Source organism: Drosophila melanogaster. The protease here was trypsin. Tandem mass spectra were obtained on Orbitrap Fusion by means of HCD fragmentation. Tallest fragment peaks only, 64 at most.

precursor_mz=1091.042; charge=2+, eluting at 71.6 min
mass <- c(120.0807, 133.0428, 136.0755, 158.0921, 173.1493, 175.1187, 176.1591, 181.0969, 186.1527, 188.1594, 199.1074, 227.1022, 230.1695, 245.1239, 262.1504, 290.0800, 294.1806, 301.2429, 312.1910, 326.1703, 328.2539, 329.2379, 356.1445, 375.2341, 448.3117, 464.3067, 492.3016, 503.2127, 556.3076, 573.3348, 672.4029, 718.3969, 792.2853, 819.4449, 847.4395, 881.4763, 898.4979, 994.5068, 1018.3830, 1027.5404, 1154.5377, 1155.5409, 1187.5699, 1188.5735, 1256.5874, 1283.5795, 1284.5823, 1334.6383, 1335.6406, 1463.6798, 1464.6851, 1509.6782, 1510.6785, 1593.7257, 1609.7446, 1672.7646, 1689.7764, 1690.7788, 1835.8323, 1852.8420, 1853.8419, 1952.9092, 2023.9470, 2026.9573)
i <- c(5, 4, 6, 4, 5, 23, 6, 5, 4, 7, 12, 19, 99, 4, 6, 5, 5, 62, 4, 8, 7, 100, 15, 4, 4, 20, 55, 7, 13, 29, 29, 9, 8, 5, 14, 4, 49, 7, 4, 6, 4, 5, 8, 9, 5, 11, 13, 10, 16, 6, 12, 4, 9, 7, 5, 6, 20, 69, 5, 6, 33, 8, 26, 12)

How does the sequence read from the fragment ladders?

The precursor, m/z 1091.042 with charge state 2+, has neutral mass 2180.069 Da.

The y series goes from the C-terminus, and its starting value is water plus a proton (19.018):
y1 175.1187: +156.1009 = R
y2 262.1504: +87.0317 = S
y3 375.2341: +113.0837 = L/I
y5 573.3348: +198.1007 = a gap consistent with P + T
y6 672.4029: +99.0681 = V
y8 898.4979: +226.0950 = a gap consistent with E + P
y9 1027.5404: +129.0425 = E
y10 1187.5699: +160.0295 = C(+57.02)
y11 1334.6383: +147.0684 = F
y12 1463.6798: +129.0415 = E
y14 1689.7764: +226.0966 = a gap consistent with E + P
y15 1852.8420: +163.0656 = Y
Last y ion to MH+: 328.23 = V with the terminal +229.16

From a start of one proton (1.007), the b ions read from the N-terminal end:
b1 329.2379: +328.2306 = V with the terminal +229.16
b2 492.3016: +163.0637 = Y
b4 718.3969: +226.0953 = a gap consistent with E + P
b5 847.4395: +129.0426 = E
b6 994.5068: +147.0673 = F
b7 1154.5377: +160.0309 = C(+57.02)
b8 1283.5795: +129.0418 = E
b10 1509.6782: +226.0987 = a gap consistent with E + P

Result: (+229.16)-VY{226.0953}EFC(+57.02)E{226.0987}V{198.1007}LSR, incomplete where a mass is shown. L = Leu or Ile.

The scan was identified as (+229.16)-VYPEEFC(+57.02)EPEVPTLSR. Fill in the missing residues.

226.0953 = PE (calculated 226.095)
226.0987 = PE (calculated 226.095)
198.1007 = PT (calculated 198.100)
Its calculated mass is 2180.066 Da, and the precursor gives 2180.069.

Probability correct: 99%
Peak identities:
120.0807: F immonium
133.0428: C(cam) immonium
136.0755: Y immonium
158.0921: y1-NH3
175.1187: y1
181.0969: internal-PT-H2O
199.1074: internal-PT
227.1022: internal-PE
230.1695: whole tag
245.1239: y2-NH3
262.1504: y2
290.0800: internal-C(+57.02)E
294.1806: internal-PTL-H2O
301.2429: a1
312.1910: internal-PTL
326.1703: internal-PEV
329.2379: b1
356.1445: internal-PEE
375.2341: y3
464.3067: a2
492.3016: b2
503.2127: internal-PEEF
556.3076: y5-NH3
573.3348: y5
672.4029: y6
718.3969: b4
792.2853: internal-PEEFC(+57.02)E
819.4449: a5
847.4395: b5
881.4763: y8-NH3
898.4979: y8
994.5068: b6
1027.5404: y9
1154.5377: b7
1155.5409: b7 13C
1187.5699: y10
1188.5735: y10 13C
1283.5795: b8
1284.5823: b8 13C
1334.6383: y11
1463.6798: y12
1509.6782: b10
1672.7646: y14-NH3
1689.7764: y14
1852.8420: y15